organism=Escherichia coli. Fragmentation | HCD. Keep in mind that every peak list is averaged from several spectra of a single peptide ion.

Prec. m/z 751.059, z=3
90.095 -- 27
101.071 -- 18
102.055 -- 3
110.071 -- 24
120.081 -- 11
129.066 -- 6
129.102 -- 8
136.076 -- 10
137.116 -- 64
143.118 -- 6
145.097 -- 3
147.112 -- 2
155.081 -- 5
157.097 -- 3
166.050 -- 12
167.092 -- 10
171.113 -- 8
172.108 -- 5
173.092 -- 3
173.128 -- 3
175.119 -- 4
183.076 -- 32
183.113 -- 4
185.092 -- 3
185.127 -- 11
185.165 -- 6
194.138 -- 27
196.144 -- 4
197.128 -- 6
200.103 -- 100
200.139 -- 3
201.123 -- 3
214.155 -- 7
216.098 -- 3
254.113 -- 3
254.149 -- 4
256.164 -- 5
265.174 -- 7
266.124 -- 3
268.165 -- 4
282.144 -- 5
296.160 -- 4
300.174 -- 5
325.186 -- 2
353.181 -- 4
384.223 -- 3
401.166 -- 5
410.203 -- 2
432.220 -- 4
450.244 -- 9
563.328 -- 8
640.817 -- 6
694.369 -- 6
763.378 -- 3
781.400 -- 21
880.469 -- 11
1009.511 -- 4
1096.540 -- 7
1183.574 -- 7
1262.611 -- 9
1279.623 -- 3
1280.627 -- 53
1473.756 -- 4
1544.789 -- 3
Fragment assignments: 200.103 -> b2 | 781.400 -> y5-NH3 | 1096.540 -> y8-NH3 | 1183.574 -> y9-NH3 | 183.076 -> b2-NH3 | 282.144 -> b3-NH3 | 353.181 -> b4-NH3 | 172.108 -> a2 | 384.223 -> int. AQIA | 401.166 -> int. PSSE | 101.071 -> Imm-Q | 102.055 -> Imm-E | 110.071 -> Imm-H
Rank 1: AQVAQIAGKPSSEVSM[Carbamidomethyl]IH[Carbamidomethyl]AR[Carbamidomethyl]
Confidence: 0.30
Runners-up: AQVAQIAGK[Carbamidomethyl]PSSEVSM[Carbamidomethyl]IHAR[Carbamidomethyl] 0.15; QGERATLAQAMTLVESRHPR 0.15; AQVAQIAGKPSSE[Carbamidomethyl]VSM[Carbamidomethyl]IHAR[Carbamidomethyl] 0.05